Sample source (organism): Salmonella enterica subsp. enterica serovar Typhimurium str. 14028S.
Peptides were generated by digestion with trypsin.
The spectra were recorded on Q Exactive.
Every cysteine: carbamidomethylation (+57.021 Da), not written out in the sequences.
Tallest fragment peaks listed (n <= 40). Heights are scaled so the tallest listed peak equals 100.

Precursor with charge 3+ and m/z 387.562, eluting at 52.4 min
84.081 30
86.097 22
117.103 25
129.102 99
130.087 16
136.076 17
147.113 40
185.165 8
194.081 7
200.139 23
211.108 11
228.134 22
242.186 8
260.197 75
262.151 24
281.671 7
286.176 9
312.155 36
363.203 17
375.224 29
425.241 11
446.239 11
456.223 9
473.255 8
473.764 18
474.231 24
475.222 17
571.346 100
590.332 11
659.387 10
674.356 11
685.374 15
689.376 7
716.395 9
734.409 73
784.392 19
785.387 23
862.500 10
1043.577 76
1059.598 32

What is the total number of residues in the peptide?
Length: 10 residues.

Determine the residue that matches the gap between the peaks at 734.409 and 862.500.
With a residue mass of 128.095, lysine (K) matches the gap of 128.091.

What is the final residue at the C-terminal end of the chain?
Lysine (K)

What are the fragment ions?
147.113 is y1 +K | 260.197 is y2 +L | 375.224 is y3 +D | 571.346 is y5 +PV | 286.176 is y5++ | 734.409 is y6 +Y | 862.500 is y7 +K | 228.134 is b2 +VQ | 590.332 is b5 +AKY | 129.102 is y1-H2O | 130.087 is y1-NH3 | 242.186 is y2-H2O | 716.395 is y6-H2O | 211.108 is b2-NH3 | 200.139 is a2 | 312.155 is PVD internal | 363.203 is AKY internal | 425.241 is PVDL internal | 475.222 is YPVD internal | 84.081 is immonium K-NH3 | 86.097 is immonium L/I | 136.076 is immonium Y

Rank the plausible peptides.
{"VQAKYPVDLK": 0.99}

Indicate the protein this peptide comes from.
Ribose import binding protein RbsB (rbsB, P0A2C5, Salmonella typhimurium), residues 282 to 291; the same sequence is also encoded elsewhere (other genes: 3).

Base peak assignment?
m/z 571.346 is y5: the last 5 residues (PVDLK), charge 1+.

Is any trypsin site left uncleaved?
1 missed: after K4.